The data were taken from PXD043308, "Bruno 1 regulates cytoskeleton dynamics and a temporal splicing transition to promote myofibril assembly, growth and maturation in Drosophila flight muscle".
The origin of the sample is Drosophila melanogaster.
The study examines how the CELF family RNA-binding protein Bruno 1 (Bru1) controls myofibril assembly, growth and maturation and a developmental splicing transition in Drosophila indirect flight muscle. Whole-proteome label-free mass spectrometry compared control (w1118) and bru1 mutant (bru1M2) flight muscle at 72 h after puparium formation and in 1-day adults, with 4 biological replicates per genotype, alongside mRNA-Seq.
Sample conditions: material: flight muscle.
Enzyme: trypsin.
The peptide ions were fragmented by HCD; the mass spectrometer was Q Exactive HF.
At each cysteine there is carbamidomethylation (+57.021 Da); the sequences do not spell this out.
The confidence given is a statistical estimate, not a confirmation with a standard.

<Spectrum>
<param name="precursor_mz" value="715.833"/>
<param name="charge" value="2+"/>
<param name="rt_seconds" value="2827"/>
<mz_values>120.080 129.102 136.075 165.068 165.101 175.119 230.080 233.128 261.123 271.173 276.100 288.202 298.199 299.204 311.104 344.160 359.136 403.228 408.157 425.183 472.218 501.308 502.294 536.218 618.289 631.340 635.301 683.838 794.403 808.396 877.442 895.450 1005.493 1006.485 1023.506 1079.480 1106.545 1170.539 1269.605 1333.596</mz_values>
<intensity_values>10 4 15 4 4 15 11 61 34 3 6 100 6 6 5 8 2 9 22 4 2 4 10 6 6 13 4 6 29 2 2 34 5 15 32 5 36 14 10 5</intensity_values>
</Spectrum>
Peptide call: PYM[+15.9949]QTYEVDLR (near certain, 99%)
Explained intensity: 86% | Bonds covered: 10 of 10 | Protein: Succinate dehydrogenase [ubiquinone] iron-sulfur subunit, mitochondrial (SdhB, P21914) | Protein positions: 63-73 | Neutral mass: 1429.651 Da
Matched peaks: 136.075 immonium Y; 175.119 y(1); 233.128 a(2); 261.123 b(2); 271.173 y(2)-NH3; 276.100 internal-M[+15.9949]Q; 288.202 y(2); 311.104 internal-YM[+15.9949]; 344.160 b(3)-CH4SO; 403.228 y(3); 408.157 b(3); 472.218 b(4)-CH4SO; 502.294 y(4); 536.218 b(4); 631.340 y(5); 794.403 y(6); 877.442 y(7)-H2O; 895.450 y(7); 1005.493 y(8)-H2O; 1006.485 y(8)-NH3; 1023.506 y(8); 1106.545 y(9)-CH4SO; 1170.539 y(9); 1269.605 y(10)-CH4SO; 1333.596 y(10)